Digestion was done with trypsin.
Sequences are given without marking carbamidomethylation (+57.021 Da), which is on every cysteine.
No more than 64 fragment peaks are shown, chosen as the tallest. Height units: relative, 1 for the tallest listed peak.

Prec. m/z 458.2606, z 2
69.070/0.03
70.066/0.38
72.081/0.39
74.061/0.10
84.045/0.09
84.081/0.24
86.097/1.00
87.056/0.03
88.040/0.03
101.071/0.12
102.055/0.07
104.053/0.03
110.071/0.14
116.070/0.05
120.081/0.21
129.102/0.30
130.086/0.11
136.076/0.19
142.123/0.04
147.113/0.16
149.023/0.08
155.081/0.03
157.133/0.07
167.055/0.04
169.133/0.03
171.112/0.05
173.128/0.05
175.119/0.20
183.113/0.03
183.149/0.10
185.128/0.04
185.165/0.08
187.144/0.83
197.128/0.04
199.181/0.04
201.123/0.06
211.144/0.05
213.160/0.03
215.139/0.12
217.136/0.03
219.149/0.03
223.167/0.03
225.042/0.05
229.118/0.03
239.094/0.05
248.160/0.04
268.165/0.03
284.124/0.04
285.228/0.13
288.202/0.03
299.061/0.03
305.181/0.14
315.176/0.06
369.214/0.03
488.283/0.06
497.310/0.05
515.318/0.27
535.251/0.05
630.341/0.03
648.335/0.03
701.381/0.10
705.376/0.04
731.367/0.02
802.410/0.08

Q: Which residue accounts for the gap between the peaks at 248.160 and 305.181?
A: The step is 57.021; glycine (G) has residue mass 57.021 and matches it.

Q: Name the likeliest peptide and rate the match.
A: {"TIADPIGTK": "99%"}

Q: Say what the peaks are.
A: [(70.066, "immonium P"), (74.061, "a(1)"), (84.081, "immonium K-17"), (86.097, "immonium L/I"), (88.040, "immonium D"), (129.102, "y(1)-18"), (130.086, "y(1)-17"), (147.113, "y(1)"), (157.133, "internal IA-28"), (171.112, "internal IG"), (183.149, "internal PI-28"), (185.128, "internal IA"), (187.144, "a(2)"), (197.128, "b(2)-18"), (201.123, "y(4)-17^2"), (211.144, "internal PI"), (215.139, "b(2)"), (248.160, "y(2)"), (268.165, "b(3)-18"), (284.124, "internal ADP"), (305.181, "y(3)"), (369.214, "internal PIGT"), (497.310, "y(5)-18"), (515.318, "y(5)"), (630.341, "y(6)"), (701.381, "y(7)")]